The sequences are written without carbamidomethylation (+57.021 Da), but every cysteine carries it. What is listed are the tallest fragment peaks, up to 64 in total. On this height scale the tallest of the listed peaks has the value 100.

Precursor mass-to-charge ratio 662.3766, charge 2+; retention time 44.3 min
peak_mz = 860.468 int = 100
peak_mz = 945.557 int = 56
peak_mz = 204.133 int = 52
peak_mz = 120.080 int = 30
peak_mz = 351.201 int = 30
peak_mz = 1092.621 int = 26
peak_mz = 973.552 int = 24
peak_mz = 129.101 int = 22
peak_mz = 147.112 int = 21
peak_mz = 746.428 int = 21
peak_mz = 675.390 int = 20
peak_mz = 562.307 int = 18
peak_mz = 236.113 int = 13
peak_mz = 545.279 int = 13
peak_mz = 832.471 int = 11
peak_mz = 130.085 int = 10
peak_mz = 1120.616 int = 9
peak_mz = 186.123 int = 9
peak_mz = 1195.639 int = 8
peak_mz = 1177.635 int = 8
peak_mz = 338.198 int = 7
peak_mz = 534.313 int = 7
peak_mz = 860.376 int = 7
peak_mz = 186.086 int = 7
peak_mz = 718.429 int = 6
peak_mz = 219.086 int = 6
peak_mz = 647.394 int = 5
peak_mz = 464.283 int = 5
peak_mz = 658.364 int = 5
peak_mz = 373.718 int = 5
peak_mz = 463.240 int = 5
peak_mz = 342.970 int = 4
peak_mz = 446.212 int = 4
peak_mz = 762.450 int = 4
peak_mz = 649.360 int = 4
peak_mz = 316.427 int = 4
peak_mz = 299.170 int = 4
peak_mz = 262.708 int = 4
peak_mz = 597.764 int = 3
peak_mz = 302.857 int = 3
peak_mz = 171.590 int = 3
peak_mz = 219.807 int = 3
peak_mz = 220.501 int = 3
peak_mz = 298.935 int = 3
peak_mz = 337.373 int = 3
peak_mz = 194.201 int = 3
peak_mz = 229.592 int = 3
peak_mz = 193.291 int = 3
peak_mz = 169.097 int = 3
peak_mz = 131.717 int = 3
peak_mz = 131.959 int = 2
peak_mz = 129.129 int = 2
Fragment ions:
mz,ion
147.11,y1
204.13,y2
351.20,y3
464.28,y4
860.47,b7
973.55,b8
1120.62,b9
1177.64,b10
129.10,y1-H2O
130.09,y1-NH3
186.12,y2-H2O
832.47,a7
945.56,a8
1092.62,a9
120.08,imm(F)
Possible sequences:
  LRELNPHLFGK (confidence 90%)
Modifications: none
Molecular formula: C61H98N18O15
Calculated mass: 1322.7459 Da
Error: -5.5 ppm
Bond coverage: 4 of 10
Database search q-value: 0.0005
Source protein: Molecular chaperone HSP90 family-like protein (Fjoh_2572, A5FGS4)
Residues: 8-18
Neutral mass: 1322.739 Da
Order not fixed by the main ion series: L1-H7

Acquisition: Derived from Flavobacterium johnsoniae UW101. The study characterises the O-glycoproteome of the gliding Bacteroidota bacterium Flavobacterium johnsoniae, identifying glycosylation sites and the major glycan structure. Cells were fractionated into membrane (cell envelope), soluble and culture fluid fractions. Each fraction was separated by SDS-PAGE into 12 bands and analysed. Sample details: strain: UW101; material: soluble fraction; extract: SDS-PAGE gel bands, trypsin digest. Protein cleavage by trypsin. The mass spectrometer used for acquisition was Orbitrap Fusion Lumos.